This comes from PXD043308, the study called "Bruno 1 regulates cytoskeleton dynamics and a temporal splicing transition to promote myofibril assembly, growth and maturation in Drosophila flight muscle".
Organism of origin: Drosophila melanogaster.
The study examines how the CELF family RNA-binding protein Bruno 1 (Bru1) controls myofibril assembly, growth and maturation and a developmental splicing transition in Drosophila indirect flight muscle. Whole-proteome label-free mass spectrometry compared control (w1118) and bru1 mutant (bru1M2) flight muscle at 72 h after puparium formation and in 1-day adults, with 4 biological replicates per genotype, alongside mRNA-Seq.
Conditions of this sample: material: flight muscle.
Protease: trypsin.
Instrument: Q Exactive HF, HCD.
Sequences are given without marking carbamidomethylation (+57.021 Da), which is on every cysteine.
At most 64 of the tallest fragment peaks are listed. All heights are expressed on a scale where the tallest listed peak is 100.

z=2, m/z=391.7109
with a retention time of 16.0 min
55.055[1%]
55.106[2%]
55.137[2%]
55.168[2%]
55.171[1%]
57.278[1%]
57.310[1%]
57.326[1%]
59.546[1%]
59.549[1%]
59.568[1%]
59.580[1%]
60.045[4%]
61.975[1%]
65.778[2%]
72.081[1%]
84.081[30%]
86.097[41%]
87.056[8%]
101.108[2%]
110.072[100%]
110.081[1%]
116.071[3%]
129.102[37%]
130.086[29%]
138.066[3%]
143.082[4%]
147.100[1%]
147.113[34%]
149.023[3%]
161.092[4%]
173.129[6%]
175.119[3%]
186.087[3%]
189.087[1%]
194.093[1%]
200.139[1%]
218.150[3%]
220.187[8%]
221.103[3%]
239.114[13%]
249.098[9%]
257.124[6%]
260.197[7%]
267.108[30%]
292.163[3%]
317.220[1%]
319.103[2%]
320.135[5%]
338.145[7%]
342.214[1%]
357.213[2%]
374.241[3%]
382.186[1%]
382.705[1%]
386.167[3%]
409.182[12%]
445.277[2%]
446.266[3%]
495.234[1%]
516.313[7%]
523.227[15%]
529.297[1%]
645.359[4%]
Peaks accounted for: 147.113 [y1], 260.197 [y2], 374.241 [y3], 445.277 [y4], 516.313 [y5], 645.359 [y6], 267.108 [b2], 338.145 [b3], 409.182 [b4], 523.227 [b5], 129.102 [y1-H2O], 130.086 [y1-NH3], 357.213 [y3-NH3], 249.098 [b2-H2O], 320.135 [b3-H2O], 239.114 [a2], 495.234 [a5], 382.705 [p-H2O++], 143.082 [internal AA], 186.087 [internal AN], 257.124 [internal AAN], 386.167 [internal EAAN], 84.081 [immonium K-NH3], 86.097 [immonium L/I], 87.056 [immonium N], 101.108 [immonium K], 110.072 [immonium H]
Best hit: HEAANLK
Confidence: 99%
Other contenders: none
Mods: none | Molecular formula: C33H55N11O11 | Bonds covered: 6 of 6 | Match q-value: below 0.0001 | Protein: Glycerol-3-phosphate dehydrogenase (Gpo1, Q7K569) | Organism: Drosophila melanogaster | Order taken from the database: none